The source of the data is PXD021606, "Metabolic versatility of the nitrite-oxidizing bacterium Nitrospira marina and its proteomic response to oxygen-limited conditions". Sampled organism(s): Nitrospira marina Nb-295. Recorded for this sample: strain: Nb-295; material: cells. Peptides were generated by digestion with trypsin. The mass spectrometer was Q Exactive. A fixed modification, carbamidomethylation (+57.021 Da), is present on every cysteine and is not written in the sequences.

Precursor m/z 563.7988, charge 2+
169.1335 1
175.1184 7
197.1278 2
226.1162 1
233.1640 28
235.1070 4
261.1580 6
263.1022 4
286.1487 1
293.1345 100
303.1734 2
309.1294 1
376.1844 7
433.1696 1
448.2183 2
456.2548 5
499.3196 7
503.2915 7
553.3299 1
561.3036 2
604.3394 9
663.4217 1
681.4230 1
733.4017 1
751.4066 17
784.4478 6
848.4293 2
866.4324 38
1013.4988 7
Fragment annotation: y1 +R = 175.1184, y2 +Q = 303.1734, y4 +SI = 503.2915, y5 +T = 604.3394, y6 +F = 751.4066, y7 +D = 866.4324, y8 +F = 1013.4988, b2 +LF = 261.1580, b3 +D = 376.1844, y2-NH3 = 286.1487, y6-H2O = 733.4017, y7-H2O = 848.4293, a2 = 233.1640, int. FD-CO = 235.1070, int. FD = 263.1022
Suggested sequence: LFDFTSIQR - very strong, 99%
Mods: none
Formula: C52H79N13O15
Calculated mass: 1125.5819 Da
Error: +1.1 ppm
Share of listed intensity explained: 51%
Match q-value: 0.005
Order taken from the database: S6-I7